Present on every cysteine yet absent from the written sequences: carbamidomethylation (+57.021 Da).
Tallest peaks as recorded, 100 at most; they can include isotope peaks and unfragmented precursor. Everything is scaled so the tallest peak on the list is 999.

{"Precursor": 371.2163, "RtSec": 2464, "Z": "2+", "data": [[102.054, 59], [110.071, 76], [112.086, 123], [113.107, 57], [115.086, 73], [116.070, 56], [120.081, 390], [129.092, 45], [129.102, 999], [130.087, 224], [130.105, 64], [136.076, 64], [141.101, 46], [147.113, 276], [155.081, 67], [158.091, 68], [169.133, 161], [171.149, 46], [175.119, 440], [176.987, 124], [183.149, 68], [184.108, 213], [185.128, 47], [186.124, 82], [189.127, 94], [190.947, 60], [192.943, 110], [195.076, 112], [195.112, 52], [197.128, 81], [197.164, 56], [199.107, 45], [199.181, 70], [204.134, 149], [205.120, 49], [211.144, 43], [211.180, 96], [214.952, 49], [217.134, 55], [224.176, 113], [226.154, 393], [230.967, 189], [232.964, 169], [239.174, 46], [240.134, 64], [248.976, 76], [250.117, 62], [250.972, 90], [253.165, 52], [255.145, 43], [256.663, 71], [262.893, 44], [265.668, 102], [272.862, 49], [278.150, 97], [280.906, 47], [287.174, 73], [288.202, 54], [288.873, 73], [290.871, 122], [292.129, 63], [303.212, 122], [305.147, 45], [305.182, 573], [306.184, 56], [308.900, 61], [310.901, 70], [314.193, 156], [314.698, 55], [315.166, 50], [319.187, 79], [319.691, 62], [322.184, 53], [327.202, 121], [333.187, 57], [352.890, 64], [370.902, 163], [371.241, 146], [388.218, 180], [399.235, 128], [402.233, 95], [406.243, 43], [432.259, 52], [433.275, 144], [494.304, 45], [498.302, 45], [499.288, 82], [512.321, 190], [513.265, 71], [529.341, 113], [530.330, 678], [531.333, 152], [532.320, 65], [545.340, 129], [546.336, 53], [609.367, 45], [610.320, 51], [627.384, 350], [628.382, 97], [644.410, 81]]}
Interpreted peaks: y1-H2O = 129.10; y1-NH3 = 130.09; y1-H2O M+1 = 130.11; y1 = 147.11; a2 = 184.11; y2-H2O = 186.12; b2-NH3 = 195.08; y2 = 204.13; y5-H2O^2+ = 256.66; y5^2+ = 265.67; y3-H2O = 287.17; b3-NH3 = 292.13; y3 = 305.18; y3 M+1 = 306.18; y6^2+ = 314.19; y6^2+ M+1 = 314.70; PKT internal = 327.20; y4 = 433.28; y5-H2O = 512.32; y5 = 530.33; y5 M+1 = 531.33; y6-H2O = 609.37; y6 = 627.38; y6 M+1 = 628.38
Peptide: NPPKTGK (confidence 99%)
Mods: none
Calculated mass: 740.4181 Da
Explained intensity: 42%
Order not shown by the fragments: none

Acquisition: Experimental condition: run type: standard. Ions fragmented via HCD. The sample consists of synthetic peptides.